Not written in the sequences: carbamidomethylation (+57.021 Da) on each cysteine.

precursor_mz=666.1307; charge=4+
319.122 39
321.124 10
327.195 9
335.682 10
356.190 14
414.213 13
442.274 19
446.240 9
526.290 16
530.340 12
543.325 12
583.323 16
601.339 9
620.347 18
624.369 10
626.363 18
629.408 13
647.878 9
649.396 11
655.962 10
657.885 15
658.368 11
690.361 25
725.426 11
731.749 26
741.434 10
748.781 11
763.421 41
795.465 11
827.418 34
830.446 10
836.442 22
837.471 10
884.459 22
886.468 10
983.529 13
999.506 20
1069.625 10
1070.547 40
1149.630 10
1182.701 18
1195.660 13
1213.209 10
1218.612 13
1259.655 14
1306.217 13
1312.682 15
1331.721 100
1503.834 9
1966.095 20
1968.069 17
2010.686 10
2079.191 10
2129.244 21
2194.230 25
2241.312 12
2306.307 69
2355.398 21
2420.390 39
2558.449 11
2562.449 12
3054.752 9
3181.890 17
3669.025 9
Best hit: NQLLNIFARPSLVALALHM[Oxidation]TPGLR (confidence 0.90)
Modified residues: oxidation on M19 | Chemical formula: C120H201N35O31S | Explained intensity: 33% | Protein: Dihydroxyacetone phosphate acyltransferase (Gnpat, P98192) | Protein positions: 482-505 | Measured neutral mass: 2660.494 Da
Ions assigned:
ion	m/z
y4	442.274
y5	543.325
y6	690.361
y7	827.418
y7(2+)	414.213
y11	1195.660
y18	1966.095
y19	2079.191
y20(3+)	731.749
y21	2306.307
b3	356.190
b5	583.323
y6-64	626.363
y7-64	763.421
y20-64	2129.244
y22-64	2355.398
int(NIFA)	446.240

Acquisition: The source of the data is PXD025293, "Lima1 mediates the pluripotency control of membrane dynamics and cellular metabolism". The sample is from Mus musculus. Sample conditions: treatment: proximity-dependent biotinylation of Lima1 interactors; extract: anti-biotin antibody enrichment of biotinylated peptides. Digestion protease: trypsin. Instrument used: timsTOF Pro. Fragments with a clear isotope pattern were recalculated as singly charged ions.